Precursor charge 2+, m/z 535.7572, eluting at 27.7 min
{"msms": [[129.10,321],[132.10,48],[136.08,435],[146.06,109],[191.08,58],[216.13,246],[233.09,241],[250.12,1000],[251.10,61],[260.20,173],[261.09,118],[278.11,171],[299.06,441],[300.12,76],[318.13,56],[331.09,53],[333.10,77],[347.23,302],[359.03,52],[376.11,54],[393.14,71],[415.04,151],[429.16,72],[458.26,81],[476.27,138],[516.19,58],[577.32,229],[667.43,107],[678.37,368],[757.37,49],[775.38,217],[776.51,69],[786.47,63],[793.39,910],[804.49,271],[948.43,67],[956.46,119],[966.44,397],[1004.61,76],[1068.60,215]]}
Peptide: NYDTTESKL
Confidence: high, 99%
Mods: none | Theoretical neutral mass: 1069.4928 Da | Error: +6.6 ppm | Intensity explained: 62% | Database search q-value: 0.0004 | Source protein: U1 small nuclear ribonucleoprotein 70 kDa (SNRNP70, P08621) | Location: 111-119 | Measured neutral mass: 1069.500 Da
What each peak is: y1+ at 132.10, y2+ at 260.20, y3+ at 347.23, y4+ at 476.27, y5+ at 577.32, y6+ at 678.37, y7+ at 793.39, y8+ at 956.46, b2+ at 278.11, b3+ at 393.14, y4-H2O+ at 458.26, y7-H2O+ at 775.38, b2-NH3+ at 261.09, b3-NH3+ at 376.11, a2+ at 250.12, int. SK at 216.13, int. DTT-H2O at 300.12, int. DTT at 318.13, imm. Y at 136.08

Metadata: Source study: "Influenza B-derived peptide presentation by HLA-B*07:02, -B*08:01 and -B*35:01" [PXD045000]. Sample species: Homo sapiens. Recorded for this sample: strain: C1R.B*35:01; material: B-lymphoblastoid cells; genotype: transfected with HLA-B*35:01; treatment: uninfected; extract: HLA class I peptides immunopurified with W6/32 antibody; fraction: pool 9. Was there a digestion step? No, the peptides were measured without protease treatment. Tandem mass spectra were obtained on Q Exactive.